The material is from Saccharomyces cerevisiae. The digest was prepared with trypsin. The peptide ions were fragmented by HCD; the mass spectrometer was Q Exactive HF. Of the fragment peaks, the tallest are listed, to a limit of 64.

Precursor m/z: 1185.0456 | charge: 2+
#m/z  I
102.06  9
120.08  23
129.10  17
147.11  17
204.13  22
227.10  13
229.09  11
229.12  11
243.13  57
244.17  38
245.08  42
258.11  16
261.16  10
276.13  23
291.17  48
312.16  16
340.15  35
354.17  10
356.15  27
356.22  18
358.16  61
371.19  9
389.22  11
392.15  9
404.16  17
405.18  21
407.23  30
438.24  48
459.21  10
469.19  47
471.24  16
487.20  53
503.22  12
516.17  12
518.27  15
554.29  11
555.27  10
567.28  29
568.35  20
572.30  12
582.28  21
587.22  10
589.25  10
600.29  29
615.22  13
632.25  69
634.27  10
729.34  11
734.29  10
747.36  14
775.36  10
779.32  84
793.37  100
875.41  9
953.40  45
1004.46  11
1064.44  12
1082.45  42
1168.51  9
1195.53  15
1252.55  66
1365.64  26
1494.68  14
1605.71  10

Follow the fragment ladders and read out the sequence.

For the precursor at m/z 1185.0456 in charge state 2+, the neutral mass is 2368.077 Da.

Reading from the C-terminal end, the y series starts at water plus a proton (19.018):
y1 147.11: +128.09 = K
y2 204.13: +57.02 = G
y3 291.17: +87.04 = S
y4 438.24: +147.07 = F
y5 567.28: +129.04 = E
y7 793.37: +226.09 = a gap (could be E + P, in either order)
y8 953.40: +160.03 = C(+57.02)
y9 1082.45: +129.05 = E
y10 1195.53: +113.08 = L/I
y11 1252.55: +57.02 = G
y12 1365.64: +113.09 = L/I
y13 1494.68: +129.04 = E
Whole peptide (MH+) minus the last y ion: 874.40 = an unresolved gap

Take a proton (1.007) as the start and read the b series from the N-terminus:
b2 245.08: +244.07 = a gap (could be D + E, or M(+15.99) + P, in either order)
b3 358.16: +113.08 = L/I
b4 487.20: +129.04 = E
b5 600.29: +113.09 = L/I
b6 747.36: +147.07 = F
b7 875.41: +128.05 = Q
b8 1004.46: +129.05 = E

These singly charged ions give only part of the sequence: [244.07 Da]LELFQELGLEC(+57.02)[226.09 Da]EFSGK. Each L may be isoleucine.

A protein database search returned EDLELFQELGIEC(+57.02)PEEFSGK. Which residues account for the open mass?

ED accounts for the 244.07 gap (calc. 244.070).
PE accounts for the 226.09 gap (calc. 226.095).
Calculated mass 2368.078 Da; observed 2368.077 Da.

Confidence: 0.99
Fragment matches: 102.06 = a1, 120.08 = imm F, 129.10 = y1-H2O, 147.11 = y1, 204.13 = y2, 227.10 = internal-PE, 229.12 = internal-DL, 243.13 = internal-LE, 245.08 = b2, 258.11 = internal-QE, 261.16 = internal-LF, 276.13 = internal-FQ, 291.17 = y3, 340.15 = b3-H2O, 356.15 = internal-PEE, 356.22 = internal-LEL, 358.16 = b3, 371.19 = internal-QEL, 389.22 = internal-LFQ, 405.18 = internal-FQE, 438.24 = y4, 459.21 = a4, 469.19 = b4-H2O, 471.24 = internal-DLEL, 487.20 = b4, 503.22 = internal-PEEF, 516.17 = internal-EC(+57.02)PE, 567.28 = y5, 582.28 = b5-H2O, 600.29 = b5, 729.34 = b6-H2O, 747.36 = b6, 775.36 = y7-H2O, 793.37 = y7, 875.41 = b7, 953.40 = y8, 1004.46 = b8, 1064.44 = y9-H2O, 1082.45 = y9, 1195.53 = y10, 1252.55 = y11, 1365.64 = y12, 1494.68 = y13, 1605.71 = y14-NH3